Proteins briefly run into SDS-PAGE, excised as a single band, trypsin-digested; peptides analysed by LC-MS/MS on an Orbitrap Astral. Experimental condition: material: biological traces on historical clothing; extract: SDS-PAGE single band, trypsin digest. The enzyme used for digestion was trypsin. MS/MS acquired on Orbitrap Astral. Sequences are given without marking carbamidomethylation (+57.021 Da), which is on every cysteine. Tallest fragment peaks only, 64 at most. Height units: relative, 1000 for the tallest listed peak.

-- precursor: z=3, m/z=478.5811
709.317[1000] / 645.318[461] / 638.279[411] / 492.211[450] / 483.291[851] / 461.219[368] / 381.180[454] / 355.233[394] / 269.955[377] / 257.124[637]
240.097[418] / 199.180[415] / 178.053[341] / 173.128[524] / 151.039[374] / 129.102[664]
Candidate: IIQQLEAEQM[Oxidation]SK
Reliability: low, 45%
Also possible: IIQQIEAEQM[Oxidation]SK - low, 45%
The I/L forms fit the peaks equally well.
Assigned peaks, assuming the first: y3 (381.180) | y5 (638.279) | y6 (709.317) | b3 (355.233) | b4 (483.291) | y1-H2O (129.102) | y4-NH3 (492.211) | y6-CH4SO (645.318) | a2 (199.180) | int QQ (257.124)